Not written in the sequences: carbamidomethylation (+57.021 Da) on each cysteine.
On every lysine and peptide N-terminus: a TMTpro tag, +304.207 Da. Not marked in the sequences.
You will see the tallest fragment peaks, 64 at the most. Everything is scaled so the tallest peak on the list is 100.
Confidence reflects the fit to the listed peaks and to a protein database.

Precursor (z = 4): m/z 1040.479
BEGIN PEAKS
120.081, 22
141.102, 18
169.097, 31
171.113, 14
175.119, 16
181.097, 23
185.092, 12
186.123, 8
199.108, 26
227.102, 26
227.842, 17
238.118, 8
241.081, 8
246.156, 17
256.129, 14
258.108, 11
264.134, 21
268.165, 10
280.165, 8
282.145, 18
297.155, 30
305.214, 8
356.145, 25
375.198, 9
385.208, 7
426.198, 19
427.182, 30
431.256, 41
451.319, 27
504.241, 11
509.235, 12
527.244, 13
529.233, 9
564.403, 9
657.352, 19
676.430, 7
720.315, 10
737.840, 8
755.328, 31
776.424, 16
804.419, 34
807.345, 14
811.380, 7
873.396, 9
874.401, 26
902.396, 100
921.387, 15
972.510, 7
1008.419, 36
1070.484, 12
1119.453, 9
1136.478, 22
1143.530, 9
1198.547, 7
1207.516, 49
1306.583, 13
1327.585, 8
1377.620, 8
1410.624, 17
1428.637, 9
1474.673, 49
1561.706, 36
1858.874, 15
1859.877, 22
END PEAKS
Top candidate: GS[+79.9663]PEFPAQETPTTFPEEAPTVSPAVAQSNSSEEEAR (99%)
Mods: phosphorylation on S2 | Chemical formula: C169[13C]7H270N43[15N]2O69P | Bond coverage: 22 of 35 | Protein match: Protein PRRC2B (PRRC2B, Q5JSZ5) | Protein positions: 574-609 | Protein's organism: Homo sapiens | Precursor neutral mass: 4157.887 Da | Order not shown by the fragments: G1-S2, P3-E4, P6-A7, P11-A18, P19-V21, S31-E32
Labelled peaks:
175.119: y1
246.156: y2
375.198: y3
504.241: y4
720.315: y6
807.345: y7
921.387: y8
1008.419: y9
1136.478: y10
1207.516: y11
1306.583: y12
1377.620: y13
1474.673: y14
737.840: y14 2+
1561.706: y15
1858.874: y18
529.233: b2
755.328: b4
902.396: b5
1070.484: b7
1198.547: b8
1327.585: b9
1428.637: b10
1119.453: y10-NH3
431.256: b2-H3PO4
657.352: b4-H3PO4
804.419: b5-H3PO4
972.510: b7-H3PO4
1410.624: b10-H2O
874.401: a5
141.102: PA-CO internal
169.097: PA internal
171.113: AV internal
181.097: TP-H2O internal
185.092: SP internal
199.108: TP internal
227.102: PE internal
238.118: SPA-H2O internal
256.129: SPA internal
258.108: QE internal
268.165: PAV internal
297.155: PAQ internal
356.145: PEE internal
385.208: PTVS internal
426.198: PAQE internal
427.182: PEEA internal
527.244: PAQET internal
120.081: immonium F
305.214: whole tag
1859.877: y18 M+1

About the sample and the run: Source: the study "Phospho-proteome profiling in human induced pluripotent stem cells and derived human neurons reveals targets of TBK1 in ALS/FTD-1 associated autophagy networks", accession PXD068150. organism=Homo sapiens. Sample conditions: method: TMTpro 18-plex, Orbitrap HCD MS2. The sample was digested using trypsin. The peptide ions were fragmented by HCD.